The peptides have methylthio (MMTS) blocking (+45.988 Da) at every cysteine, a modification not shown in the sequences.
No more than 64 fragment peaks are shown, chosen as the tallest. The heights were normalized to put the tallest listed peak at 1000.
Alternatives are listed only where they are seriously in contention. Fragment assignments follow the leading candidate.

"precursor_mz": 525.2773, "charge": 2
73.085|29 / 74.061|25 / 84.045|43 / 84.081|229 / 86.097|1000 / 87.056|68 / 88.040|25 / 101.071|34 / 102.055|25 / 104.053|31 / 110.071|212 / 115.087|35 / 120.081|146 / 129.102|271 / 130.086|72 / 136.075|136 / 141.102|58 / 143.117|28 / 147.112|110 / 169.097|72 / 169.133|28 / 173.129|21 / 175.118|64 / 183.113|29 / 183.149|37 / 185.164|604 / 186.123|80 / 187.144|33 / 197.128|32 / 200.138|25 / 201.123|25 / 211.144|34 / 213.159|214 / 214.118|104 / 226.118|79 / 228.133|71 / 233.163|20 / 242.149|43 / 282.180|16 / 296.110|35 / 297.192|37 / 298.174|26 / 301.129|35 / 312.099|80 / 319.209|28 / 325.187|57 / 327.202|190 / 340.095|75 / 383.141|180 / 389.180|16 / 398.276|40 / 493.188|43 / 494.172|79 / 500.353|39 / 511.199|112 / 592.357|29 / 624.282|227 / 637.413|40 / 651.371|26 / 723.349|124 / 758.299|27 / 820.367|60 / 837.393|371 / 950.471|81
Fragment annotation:
ion	m/z
y1 +K	147.112
y2 +C	296.110
y3 +S	383.141
y4 +Q	511.199
y5 +L	624.282
y6 +V	723.349
y7 +N	837.393
y8 +L	950.471
b2 +VL	213.159
b3 +N	327.202
y1-H2O	129.102
y1-NH3	130.086
y4-H2O	493.188
y4-NH3	494.172
y7-NH3	820.367
a2	185.164
int NV-CO	186.123
int LN-CO	200.138
int NV	214.118
int LN	228.133
int LQ	242.149
immonium Q-NH3	84.045
immonium K-NH3	84.081
immonium L/I	86.097
immonium N	87.056
immonium Q	101.071
Best match: VLNVLQSCK [high, 99%]
Chemical formula: C44H80N12O13S2; Calculated monoisotopic mass: 1048.5409 Da; Intensity explained: 71%; Backbone bonds with an ion: 8 of 8; Source protein: Replication factor C subunit 3 (RFC3, P38629); Protein's organism: Saccharomyces cerevisiae; Neutral mass: 1048.540 Da; Stretches of unproven order: none

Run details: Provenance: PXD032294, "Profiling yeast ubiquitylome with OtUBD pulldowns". organism=Saccharomyces cerevisiae. Recorded for this sample: material: whole cell lysate, affinity pulldown eluate; medium: YPD; time: mid-exponential phase. Protein cleavage by trypsin. The peptides were measured on Q Exactive.